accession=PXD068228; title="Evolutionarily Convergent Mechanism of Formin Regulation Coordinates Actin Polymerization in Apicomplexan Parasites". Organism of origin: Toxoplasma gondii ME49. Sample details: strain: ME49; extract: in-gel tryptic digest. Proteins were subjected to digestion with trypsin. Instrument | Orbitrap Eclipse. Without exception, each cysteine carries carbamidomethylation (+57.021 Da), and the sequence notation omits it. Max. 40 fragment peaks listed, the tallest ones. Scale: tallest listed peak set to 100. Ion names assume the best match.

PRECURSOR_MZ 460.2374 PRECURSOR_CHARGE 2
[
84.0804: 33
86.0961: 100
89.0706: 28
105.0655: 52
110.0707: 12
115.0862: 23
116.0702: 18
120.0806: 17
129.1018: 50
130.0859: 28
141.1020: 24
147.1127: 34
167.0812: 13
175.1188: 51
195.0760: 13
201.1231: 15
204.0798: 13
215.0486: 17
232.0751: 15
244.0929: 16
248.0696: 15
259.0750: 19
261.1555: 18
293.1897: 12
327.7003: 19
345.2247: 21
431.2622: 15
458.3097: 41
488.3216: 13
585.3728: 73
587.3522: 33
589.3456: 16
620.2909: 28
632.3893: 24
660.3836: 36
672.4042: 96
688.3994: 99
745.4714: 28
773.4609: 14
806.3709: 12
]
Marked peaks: 86.0961 -> immonium L/I | 175.1188 -> y1 | 248.0696 -> b2 | 293.1897 -> y5++ | 327.7003 -> y6-H2O++ | 488.3216 -> y4 | 585.3728 -> y5 | 672.4042 -> y6
Proposed sequence: SCSPSLLR
Match confidence: very strong, 99%
Not ruled out: n/a
Mods: only the fixed ones
Elemental formula: C37H66N12O13S
Mass error: +1.0 ppm
Intensity explained: 31%
Cleavages seen: 4 of 7
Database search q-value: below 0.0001
Measured neutral mass: 918.460 Da
Stretches of unproven order: S1-C2, S5-L7